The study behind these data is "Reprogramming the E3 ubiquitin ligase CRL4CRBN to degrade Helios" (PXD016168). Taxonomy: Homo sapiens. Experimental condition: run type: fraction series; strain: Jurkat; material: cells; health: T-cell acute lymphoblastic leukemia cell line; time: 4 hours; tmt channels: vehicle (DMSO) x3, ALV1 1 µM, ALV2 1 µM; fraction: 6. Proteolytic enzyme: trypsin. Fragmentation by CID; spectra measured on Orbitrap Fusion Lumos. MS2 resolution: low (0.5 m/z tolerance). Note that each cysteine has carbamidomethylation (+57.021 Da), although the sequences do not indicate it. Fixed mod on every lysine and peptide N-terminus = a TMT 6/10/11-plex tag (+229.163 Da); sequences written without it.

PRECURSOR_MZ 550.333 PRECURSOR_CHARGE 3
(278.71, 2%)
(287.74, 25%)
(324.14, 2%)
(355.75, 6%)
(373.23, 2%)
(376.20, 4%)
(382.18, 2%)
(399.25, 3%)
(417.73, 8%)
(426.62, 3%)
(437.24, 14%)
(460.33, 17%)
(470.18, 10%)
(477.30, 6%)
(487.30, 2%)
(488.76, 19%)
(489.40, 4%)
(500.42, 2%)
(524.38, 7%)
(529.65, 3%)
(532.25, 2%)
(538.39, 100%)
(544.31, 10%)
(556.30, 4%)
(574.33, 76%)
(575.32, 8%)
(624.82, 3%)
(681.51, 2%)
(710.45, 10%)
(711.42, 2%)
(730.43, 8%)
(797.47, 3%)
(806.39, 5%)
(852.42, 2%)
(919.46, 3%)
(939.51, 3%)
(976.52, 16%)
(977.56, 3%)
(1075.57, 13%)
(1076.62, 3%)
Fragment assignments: y4 = 500.42, y6 +PL = 710.45, y6^2 = 355.75, y7 +S = 797.47, y7^2 = 399.25, b6 = 852.42, b7 +S = 939.51, b7^2 = 470.18, b10^2 +PLV = 624.82, b11^2 +L = 681.51, b6-H2O^2 = 417.73, p-H2O^3 = 544.31, y6 M+1 = 711.42
Hits:
1. LYSTSASPLVLLR: 90%
2. YLNWIGVPTK: 5%
Different peptides fit this precursor.
Modified residues: only the fixed ones
Molecular formula: C73[13C]4H130N17[15N]O21
Matched intensity: 16%
Bonds covered: 5 of 12
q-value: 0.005
Protein's organism: Homo sapiens
Precursor neutral mass: 1647.977 Da
Order not shown by the fragments: L1-A6, P8-L9, L12-R13